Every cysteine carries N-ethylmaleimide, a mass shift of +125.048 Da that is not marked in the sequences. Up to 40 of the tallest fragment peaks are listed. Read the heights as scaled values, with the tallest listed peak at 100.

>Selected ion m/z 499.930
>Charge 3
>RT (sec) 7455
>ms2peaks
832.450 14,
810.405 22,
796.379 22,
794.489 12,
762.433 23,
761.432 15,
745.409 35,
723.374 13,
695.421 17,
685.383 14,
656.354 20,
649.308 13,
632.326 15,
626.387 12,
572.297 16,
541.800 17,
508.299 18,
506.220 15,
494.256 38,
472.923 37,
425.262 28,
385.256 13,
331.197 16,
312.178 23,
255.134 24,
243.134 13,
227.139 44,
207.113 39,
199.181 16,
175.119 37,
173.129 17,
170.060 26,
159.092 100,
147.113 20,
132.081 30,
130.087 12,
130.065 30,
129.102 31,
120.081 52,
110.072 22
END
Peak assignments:
y1	175.119
y2	312.178
y3	425.262
y4	572.297
y5	685.383
y6	832.450
y8(2+)	541.800
y10(2+)	656.354
y4-64	508.299
b5-17	649.308
b6-17	796.379
p-17(3+)	494.256
imm H	110.072
imm F	120.081
imm W	159.092
Likeliest peptide: WTQHLFLM[Oxidation]LHR (prob. 0.99)
Formula: C70H104N20O15S
Calculated mass: 1496.7711 Da
Explained intensity: 44%
Cleavages seen: 8 of 10
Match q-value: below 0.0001
Taxon: Drosophila melanogaster

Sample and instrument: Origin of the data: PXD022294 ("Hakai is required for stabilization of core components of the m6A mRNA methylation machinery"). Organism(s): Drosophila melanogaster. Conditions of this sample: strain: S2R+; material: cells; genotype: control knockdown (lacZ dsRNA). Proteolysis was carried out with trypsin. Instrument used: Q Exactive Plus. Fragmentation used: HCD.